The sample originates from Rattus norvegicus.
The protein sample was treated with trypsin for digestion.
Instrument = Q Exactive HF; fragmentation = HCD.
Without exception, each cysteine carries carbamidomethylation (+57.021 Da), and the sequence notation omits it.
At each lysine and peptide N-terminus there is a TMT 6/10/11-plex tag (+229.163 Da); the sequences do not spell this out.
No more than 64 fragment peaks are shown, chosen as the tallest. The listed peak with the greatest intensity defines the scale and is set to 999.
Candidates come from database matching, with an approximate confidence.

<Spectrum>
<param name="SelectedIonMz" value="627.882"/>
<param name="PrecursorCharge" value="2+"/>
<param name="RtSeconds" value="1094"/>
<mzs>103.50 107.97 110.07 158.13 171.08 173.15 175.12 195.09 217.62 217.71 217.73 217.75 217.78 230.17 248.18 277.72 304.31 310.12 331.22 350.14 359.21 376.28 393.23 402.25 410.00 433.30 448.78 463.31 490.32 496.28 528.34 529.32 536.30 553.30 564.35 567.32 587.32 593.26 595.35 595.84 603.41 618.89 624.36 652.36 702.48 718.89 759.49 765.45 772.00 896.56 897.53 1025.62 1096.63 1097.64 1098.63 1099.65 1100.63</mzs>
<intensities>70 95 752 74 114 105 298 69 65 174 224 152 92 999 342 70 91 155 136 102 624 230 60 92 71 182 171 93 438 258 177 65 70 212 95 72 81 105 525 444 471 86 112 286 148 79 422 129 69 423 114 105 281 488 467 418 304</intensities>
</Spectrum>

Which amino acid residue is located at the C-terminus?
K (lysine).

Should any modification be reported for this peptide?
No, none.

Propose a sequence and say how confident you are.
EHGVLGGK, 0.99

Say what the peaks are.
110.07: Imm-H; 230.17: tag ion; 331.22: a1; 359.21: b1; 376.28: y1; 433.30: y2; 448.78: y7++; 490.32: y3; 496.28: b2; 553.30: b3; 603.41: y4; 652.36: b4; 702.48: y5; 759.49: y6; 765.45: b5; 896.56: y7

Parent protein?
Putative hydrolase DDAH2 (Ddah2, Q6MG60), residues 44 to 51; number of other genes with the same peptide: 1.

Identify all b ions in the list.
b1, b2, b3, b4 and b5.

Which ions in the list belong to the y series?
y1, y2, y3, y4, y5, y6 and y7.